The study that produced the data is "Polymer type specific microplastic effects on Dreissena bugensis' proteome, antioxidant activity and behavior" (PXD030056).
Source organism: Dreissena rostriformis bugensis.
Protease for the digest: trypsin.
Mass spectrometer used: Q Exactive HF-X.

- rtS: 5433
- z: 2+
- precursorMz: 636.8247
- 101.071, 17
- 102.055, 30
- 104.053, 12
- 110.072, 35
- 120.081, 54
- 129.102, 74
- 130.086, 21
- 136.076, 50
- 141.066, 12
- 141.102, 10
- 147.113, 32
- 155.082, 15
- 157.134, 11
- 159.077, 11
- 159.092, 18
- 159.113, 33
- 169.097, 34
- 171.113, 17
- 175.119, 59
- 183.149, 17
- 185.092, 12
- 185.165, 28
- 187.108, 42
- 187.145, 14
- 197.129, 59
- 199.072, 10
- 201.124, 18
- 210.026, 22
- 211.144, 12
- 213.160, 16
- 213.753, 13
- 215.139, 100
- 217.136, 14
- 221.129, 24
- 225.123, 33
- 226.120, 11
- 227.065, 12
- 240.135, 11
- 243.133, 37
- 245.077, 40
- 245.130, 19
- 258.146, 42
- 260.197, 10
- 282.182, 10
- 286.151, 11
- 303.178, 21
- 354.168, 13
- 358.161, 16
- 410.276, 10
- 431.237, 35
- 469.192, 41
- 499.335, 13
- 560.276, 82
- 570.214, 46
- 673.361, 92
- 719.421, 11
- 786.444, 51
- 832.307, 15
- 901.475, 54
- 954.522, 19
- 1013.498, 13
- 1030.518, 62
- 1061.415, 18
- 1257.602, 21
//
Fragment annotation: y1 (175.119) | y2 (303.178) | y3 (431.237) | y4 (560.276) | y5 (673.361) | y6 (786.444) | y7 (901.475) | y8 (1030.518) | b2 (243.133) | y2-NH3 (286.151) | y8-NH3 (1013.498) | b2-H2O (225.123) | b3-H2O (354.168) | b4-H2O (469.192) | a1 (102.055) | a2 (215.139) | internal ED-H2O (227.065) | internal ED (245.077) | internal LED (358.161) | imm. Q (101.071)
Top candidate: ELEDLLEQQR - 0.99
Modified residues: none
Chemical formula: C53H89N15O21
Backbone bonds with an ion: 8 of 9
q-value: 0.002
Precursor neutral mass: 1271.635 Da
Cleavage: one end was not made by the enzyme
Order taken from the database: E1-L2